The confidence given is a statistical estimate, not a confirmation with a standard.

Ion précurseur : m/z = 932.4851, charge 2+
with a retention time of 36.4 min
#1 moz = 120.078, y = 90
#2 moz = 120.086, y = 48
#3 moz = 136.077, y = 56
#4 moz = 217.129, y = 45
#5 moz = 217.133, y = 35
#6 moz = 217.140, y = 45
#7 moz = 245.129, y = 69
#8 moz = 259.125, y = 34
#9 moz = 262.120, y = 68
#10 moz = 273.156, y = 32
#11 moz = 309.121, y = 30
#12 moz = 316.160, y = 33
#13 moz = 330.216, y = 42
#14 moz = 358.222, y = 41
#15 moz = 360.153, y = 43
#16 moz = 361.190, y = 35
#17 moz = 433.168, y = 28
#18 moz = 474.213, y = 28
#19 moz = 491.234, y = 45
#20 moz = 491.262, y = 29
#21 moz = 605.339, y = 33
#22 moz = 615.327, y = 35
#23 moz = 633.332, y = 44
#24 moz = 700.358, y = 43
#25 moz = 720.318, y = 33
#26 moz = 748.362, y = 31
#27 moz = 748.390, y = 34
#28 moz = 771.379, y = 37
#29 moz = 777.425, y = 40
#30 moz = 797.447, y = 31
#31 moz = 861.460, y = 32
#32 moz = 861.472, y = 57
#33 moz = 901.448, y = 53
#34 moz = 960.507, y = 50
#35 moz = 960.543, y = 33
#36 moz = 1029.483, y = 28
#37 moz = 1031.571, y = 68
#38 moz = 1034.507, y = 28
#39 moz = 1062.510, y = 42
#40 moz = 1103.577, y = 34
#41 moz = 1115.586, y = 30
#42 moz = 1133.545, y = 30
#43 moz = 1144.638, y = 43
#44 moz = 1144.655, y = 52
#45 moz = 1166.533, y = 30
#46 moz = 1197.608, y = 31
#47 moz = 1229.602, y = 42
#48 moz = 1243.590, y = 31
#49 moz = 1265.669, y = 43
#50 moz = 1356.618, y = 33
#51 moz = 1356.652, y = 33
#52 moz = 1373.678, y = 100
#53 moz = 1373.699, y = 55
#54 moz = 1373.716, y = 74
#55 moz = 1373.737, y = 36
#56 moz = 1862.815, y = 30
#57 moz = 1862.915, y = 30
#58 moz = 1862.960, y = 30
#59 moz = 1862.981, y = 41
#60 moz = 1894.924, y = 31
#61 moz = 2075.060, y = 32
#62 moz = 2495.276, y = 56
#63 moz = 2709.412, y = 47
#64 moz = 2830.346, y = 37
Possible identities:
- FNSGKVDIVAINDPFID (very strong, 99%)
Mods: none | Elemental formula: C85H130N20O27 | Monoisotopic mass: 1862.9414 Da | Precursor mass error: +7.6 ppm | Share of listed intensity explained: 27% | Backbone bonds with an ion: 8 of 16 | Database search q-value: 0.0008 | Protein match: Glyceraldehyde-3-phosphate dehydrogenase (GAPDH, P04406) | Position in protein: 23-39 | Measured neutral mass: 1862.956 Da | Order taken from the database: F1-N2, S3-V6, N12-D13, P14-D17
Annotation: 120.078 is imm. F, 262.120 is b2, 273.156 is SGK internal, 360.153 is DPF internal, 491.262 is y4, 605.339 is a6, 615.327 is b6-H2O, 633.332 is b6, 720.318 is y6, 748.362 is b7, 861.460 is b8, 960.507 is b9, 1031.571 is b10, 1144.638 is b11, 1356.652 is b13-NH3, 1373.699 is b13

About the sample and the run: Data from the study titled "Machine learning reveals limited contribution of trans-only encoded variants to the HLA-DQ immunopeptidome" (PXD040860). The material is from Homo sapiens. Sample details: run type: fraction series; strain: IHW09063; material: HLA-homozygous B lymphoblastoid cells; medium: RPMI with 15% fetal bovine serum and sodium pyruvate; extract: HLA-DQ-bound peptides (SPVL3 antibody affinity eluate); fraction: RP-HPLC fraction 25. Sample preparation did not include digestion with a protease. Instrument = TripleTOF 5600.